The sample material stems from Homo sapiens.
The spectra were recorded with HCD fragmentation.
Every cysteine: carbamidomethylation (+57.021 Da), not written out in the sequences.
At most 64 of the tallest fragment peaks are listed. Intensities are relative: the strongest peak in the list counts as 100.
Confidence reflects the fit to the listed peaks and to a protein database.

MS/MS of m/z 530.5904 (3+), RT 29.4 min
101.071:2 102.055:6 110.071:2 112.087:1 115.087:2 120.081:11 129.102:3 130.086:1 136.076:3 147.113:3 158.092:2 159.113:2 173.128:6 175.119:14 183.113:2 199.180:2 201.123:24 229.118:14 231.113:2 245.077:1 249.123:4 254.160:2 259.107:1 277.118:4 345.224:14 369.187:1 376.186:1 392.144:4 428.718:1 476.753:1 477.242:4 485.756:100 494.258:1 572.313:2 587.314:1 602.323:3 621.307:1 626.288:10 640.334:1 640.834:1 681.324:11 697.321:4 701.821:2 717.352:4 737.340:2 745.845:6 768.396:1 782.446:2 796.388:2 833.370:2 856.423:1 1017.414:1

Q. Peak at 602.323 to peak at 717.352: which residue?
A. Observed 115.029, residue mass 115.027, matched to aspartate (D).

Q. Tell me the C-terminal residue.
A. That is arginine (R).

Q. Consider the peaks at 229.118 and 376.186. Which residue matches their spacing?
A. The gap is 147.068, which matches phenylalanine (F), residue mass 147.068.

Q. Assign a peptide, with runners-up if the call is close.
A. VEFEDPRDAADAVR (99%)

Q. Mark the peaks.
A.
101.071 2 unknown
102.055 6 imm(E)
110.071 2 unknown
112.087 1 imm(R-NH3)
115.087 2 unknown
120.081 11 imm(F)
129.102 3 unknown
130.086 1 unknown
136.076 3 unknown
147.113 3 unknown
158.092 2 y1-NH3
159.113 2 unknown
173.128 6 unknown
175.119 14 y1
183.113 2 unknown
199.180 2 unknown
201.123 24 a2
229.118 14 b2
231.113 2 unknown
245.077 1 ED internal
249.123 4 EF-CO internal
254.160 2 PR internal
259.107 1 EF-H2O internal
277.118 4 EF internal
345.224 14 y3
369.187 1 DPR internal
376.186 1 b3
392.144 4 FED internal
428.718 1 y8-NH3++
476.753 1 y9-H2O++
477.242 4 y9-NH3++
485.756 100 y9++
494.258 1 unknown
572.313 2 unknown
587.314 1 unknown
602.323 3 y6
621.307 1 unknown
626.288 10 PRDAAD internal
640.334 1 unknown
640.834 1 unknown
681.324 11 y12++
697.321 4 unknown
701.821 2 unknown
717.352 4 y7
737.340 2 unknown
745.845 6 y13++
768.396 1 unknown
782.446 2 unknown
796.388 2 unknown
833.370 2 unknown
856.423 1 y8-NH3
1017.414 1 unknown

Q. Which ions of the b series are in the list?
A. b2 and b3.

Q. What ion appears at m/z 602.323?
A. m/z 602.323 is identified as y6, representing the last 6 residues (AADAVR), charge 1+.